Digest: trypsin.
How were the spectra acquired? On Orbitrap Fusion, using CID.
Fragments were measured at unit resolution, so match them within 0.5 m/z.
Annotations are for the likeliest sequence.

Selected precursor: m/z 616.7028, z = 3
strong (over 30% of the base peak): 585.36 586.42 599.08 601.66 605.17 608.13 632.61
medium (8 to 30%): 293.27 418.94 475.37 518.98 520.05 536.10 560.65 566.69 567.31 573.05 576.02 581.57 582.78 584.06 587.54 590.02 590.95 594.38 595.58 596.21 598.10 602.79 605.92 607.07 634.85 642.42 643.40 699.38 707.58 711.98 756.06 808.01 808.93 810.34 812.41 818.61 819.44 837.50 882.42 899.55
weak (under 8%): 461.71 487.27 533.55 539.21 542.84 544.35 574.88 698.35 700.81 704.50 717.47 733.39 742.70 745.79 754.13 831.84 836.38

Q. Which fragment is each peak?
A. {"585.36": "y5", "698.35": "y6", "812.41": "y7", "899.55": "y8", "707.58": "b6", "836.38": "b7", "418.94": "b7 2+", "475.37": "b8 2+", "518.98": "b9 2+", "576.02": "b10 2+", "632.61": "b11 2+", "837.50": "b15 2+", "818.61": "y14 2+ or b7-H2O", "586.42": "y5 13C"}

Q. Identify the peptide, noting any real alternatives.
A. LVLRPQEISNLPEIAR (0.99)

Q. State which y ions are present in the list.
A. y5, y6, y7 and y8.